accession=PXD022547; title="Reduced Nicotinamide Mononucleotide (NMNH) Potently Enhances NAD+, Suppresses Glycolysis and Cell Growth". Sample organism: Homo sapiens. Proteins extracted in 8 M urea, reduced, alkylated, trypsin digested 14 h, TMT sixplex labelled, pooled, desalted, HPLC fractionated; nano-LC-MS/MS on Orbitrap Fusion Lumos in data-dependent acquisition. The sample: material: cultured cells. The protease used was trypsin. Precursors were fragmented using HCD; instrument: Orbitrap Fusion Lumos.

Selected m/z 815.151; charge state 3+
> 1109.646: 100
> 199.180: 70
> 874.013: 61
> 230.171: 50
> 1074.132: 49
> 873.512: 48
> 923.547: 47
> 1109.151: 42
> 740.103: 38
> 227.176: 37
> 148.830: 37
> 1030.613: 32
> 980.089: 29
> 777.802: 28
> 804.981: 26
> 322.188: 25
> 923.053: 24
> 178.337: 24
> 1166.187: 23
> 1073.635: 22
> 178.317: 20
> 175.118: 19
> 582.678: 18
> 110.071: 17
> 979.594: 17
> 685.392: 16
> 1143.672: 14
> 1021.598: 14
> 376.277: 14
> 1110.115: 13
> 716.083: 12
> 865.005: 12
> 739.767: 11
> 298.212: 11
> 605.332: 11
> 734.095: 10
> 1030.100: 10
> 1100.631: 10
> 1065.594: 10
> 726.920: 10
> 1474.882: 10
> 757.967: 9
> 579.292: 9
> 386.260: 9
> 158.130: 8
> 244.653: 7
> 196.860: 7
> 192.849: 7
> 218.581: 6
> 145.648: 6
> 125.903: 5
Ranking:
* LLASTLVHSVK[+229.1629]K[+229.1629]EQEFR: confident, 99%
Mods: a TMT 6/10/11-plex tag on K11 and a TMT 6/10/11-plex tag on K12
Elemental formula: C105[13C]8H189N27[15N]2O30
Share of listed intensity explained: 67%
Protein: Bcl-2-associated transcription factor 1 (BCLAF1, Q9NYF8)
Neutral mass: 2442.431 Da
Peak assignments: 110.071 imm H, 175.118 y1, 199.180 a2, 227.176 b2, 230.171 tag ion, 298.212 b3, 322.188 y2, 579.292 y4, 716.083 y14(3+), 739.767 y15(3+), 804.981 y9(2+), 865.005 y10-NH3(2+), 873.512 y10(2+), 874.013 y10(2+) 13C, 923.053 y11(2+), 923.547 y11(2+) 13C, 979.594 y12(2+), 980.089 y12(2+) 13C, 1021.598 b10, 1030.100 y13(2+), 1065.594 y6, 1073.635 y14(2+), 1074.132 y14(2+) 13C, 1100.631 y15-NH3(2+), 1109.151 y15(2+), 1109.646 y15(2+) 13C